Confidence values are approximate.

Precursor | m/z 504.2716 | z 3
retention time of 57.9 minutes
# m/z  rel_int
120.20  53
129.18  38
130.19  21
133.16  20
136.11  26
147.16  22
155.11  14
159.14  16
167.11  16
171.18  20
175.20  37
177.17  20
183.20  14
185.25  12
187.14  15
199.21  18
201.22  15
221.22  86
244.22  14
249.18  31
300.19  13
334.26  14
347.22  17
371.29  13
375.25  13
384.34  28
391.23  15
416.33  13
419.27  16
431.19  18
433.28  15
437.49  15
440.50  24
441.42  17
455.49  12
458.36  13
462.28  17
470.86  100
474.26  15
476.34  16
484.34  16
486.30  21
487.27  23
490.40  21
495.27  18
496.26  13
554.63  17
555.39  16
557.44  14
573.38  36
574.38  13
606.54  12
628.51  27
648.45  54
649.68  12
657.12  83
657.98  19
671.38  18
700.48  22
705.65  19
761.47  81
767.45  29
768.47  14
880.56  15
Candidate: TPGFEVIH[Carbamidomethyl]GLLDR, probable, 85%; else TPGFEVIHGLLD[Carbamidomethyl]R, unlikely, 5%
Positional isomers that this scan does not fully resolve.
Mods: carbamidomethylation on H8; Error: -0.7 ppm; Share of listed intensity explained: 34%; Cleavages seen: 8 of 12; Protein: Phenylalanine--tRNA ligase beta subunit (A0A913X9C0); Taxon: Exaiptasia diaphana
Matched peaks, taking the likeliest candidate: 120.20 [imm. F], 171.18 [a2], 175.20 [y1], 199.21 [b2], 384.34 [y6^2], 470.86 [y12^3], 490.40 [y8^2], 573.38 [y5], 574.38 [y5 M+1], 628.51 [y10^2], 657.12 [y11^2], 705.65 [y12^2], 767.45 [y6], 768.47 [y6 M+1], 880.56 [y7]

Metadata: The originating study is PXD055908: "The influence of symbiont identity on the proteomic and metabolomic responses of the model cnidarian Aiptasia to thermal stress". The sample analysed here came from Exaiptasia diaphana. Peptides were produced with trypsin as the protease. The measurements used Orbitrap Fusion Lumos as the mass spectrometer and HCD for fragmentation. MS2 resolution: low (0.5 m/z tolerance).